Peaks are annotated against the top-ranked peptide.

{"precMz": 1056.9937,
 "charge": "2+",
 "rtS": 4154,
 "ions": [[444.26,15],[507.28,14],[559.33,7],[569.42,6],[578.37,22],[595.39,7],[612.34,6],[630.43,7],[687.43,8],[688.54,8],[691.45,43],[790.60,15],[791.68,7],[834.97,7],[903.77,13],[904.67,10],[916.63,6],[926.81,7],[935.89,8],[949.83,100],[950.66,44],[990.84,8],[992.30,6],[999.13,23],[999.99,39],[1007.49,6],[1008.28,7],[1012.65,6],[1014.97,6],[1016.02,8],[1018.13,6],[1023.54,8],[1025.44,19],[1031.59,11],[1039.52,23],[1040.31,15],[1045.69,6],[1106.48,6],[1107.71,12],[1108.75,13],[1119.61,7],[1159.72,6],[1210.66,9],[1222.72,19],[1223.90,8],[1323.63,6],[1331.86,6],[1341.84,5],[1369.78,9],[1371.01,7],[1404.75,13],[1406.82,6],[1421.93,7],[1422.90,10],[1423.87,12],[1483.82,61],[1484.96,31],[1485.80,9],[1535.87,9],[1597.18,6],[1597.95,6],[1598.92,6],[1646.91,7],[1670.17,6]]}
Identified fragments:
507.28,y5
578.37,y6
691.45,y7
790.60,y8
903.77,y9
1107.71,y11
1222.72,y12
1369.78,y13
1483.82,y14
999.99,y19^2
630.43,b6
1210.66,b11
1323.63,b12
1422.90,b13
1535.87,b14
612.34,b6-H2O
1404.75,b13-H2O
791.68,y8 13C
904.67,y9 13C
1223.90,y12 13C
1484.96,y14 13C
Top hit: NEDGTINM(ox)N(deam)GFLVLAESSGK
Confidence: fairly confident
Formula: C88H141N23O35S; Monoisotopic mass: 2111.9681 Da; Mass error: +2.2 ppm; Explained intensity: 42%; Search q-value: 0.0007; Protein match: Putative cell wall binding repeat-containing protein (SAMN02745229_04032, A0A1M6G673); Position in protein: 1804-1823; Protein's organism: Butyrivibrio fibrisolvens; Order not fixed by the main ion series: E2-I6, G10-F11, E16-K20

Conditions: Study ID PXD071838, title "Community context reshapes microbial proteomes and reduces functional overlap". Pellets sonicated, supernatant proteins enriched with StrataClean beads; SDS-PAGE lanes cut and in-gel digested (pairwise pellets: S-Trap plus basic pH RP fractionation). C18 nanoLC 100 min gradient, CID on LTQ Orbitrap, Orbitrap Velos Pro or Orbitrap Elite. The digest was prepared with trypsin. Method used for fragmentation: CID. Fragment tolerance: 0.5 m/z.